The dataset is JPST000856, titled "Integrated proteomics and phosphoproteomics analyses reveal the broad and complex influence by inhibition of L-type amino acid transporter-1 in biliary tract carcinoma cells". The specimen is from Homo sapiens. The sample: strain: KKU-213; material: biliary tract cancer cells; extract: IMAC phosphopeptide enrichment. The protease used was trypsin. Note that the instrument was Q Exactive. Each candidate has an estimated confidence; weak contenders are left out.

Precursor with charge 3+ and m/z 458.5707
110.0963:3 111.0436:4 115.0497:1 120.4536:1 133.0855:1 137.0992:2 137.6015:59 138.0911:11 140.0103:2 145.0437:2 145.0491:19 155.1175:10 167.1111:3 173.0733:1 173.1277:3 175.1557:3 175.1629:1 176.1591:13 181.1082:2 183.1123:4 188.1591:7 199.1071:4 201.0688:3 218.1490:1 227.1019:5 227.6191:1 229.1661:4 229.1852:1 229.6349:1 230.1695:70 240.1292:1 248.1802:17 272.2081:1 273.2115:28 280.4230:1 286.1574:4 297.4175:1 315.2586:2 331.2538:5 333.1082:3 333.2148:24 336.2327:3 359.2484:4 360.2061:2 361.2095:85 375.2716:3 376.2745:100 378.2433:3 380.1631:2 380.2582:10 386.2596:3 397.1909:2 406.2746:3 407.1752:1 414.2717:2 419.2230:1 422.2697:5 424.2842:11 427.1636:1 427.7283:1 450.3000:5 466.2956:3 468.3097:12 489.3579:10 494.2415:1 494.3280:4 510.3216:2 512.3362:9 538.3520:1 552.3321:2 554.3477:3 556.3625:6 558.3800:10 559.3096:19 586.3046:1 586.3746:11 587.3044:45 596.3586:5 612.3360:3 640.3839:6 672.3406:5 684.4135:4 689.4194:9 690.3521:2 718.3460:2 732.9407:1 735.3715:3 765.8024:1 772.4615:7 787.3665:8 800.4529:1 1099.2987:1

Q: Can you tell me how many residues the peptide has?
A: The peptide has 7 residues.

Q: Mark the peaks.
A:
  376.2745 y1 +K[+229.1629]
  489.3579 y2 +I
  361.2095 b1 +[+229.1629]-M
  587.3044 b3 +PE
  718.3460 b4 +M
  359.2484 y1-NH3
  558.3800 y3-H3PO4
  689.4194 y4-H3PO4
  787.3665 b5-H3PO4
  333.2148 a1
  559.3096 a3
  690.3521 a4
  199.1071 PE-CO internal
  227.1019 PE internal
  230.1695 tag ion

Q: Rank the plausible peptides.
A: [+229.1629]-MPEMS[+79.9663]IK[+229.1629] (prob. 99%)

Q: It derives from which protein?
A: Neuroblast differentiation-associated protein AHNAK (AHNAK, Q09666), residues 1441 to 1447.

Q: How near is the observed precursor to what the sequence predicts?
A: Expected m/z 458.5707; deviation +0.1 ppm.

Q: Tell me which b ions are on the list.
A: b1, b3 and b4.